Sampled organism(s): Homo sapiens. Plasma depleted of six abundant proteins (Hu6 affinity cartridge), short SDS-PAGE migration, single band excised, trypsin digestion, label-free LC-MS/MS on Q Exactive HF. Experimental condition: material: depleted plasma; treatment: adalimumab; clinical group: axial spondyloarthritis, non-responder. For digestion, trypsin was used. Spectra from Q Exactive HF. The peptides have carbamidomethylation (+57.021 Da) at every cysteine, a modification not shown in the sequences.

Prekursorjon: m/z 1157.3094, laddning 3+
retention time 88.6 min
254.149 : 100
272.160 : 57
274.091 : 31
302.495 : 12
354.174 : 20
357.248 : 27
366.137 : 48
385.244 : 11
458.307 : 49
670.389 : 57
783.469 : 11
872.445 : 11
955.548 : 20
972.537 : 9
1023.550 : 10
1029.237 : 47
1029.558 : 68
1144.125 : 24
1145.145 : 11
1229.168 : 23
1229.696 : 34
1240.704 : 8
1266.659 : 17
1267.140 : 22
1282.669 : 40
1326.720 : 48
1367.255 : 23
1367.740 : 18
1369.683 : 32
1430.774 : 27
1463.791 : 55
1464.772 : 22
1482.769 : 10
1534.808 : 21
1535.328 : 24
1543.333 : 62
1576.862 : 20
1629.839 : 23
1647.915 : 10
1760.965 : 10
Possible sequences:
1) LSALPQGAFQGLGELQVLALHSNGLTALPDGLLR [strong]
Modified residues: none; Chemical formula: C156H257N43O46; Monoisotopic mass: 3468.9093 Da; Mass error: -0.8 ppm; Cleavages seen: 14 of 33; Protein: Platelet glycoprotein V (GP5, P40197); Measured neutral mass: 3468.906 Da
Marked peaks: b3-H2O (254.149), y30^2 (1543.333), b3 (272.160), y6 (670.389), y14 (1463.791), y4 (458.307), y13 (1326.720), a4 (357.248), y28^2 (1430.774), y22^2 (1144.125), b31^2 (1535.328), b15-H2O (1464.772), y30-NH3^2 (1534.808), internal-PQGA (354.174), y15 (1576.862), y9 (955.548), b4 (385.244), y7 (783.469), y16 (1647.915), b15 (1482.769)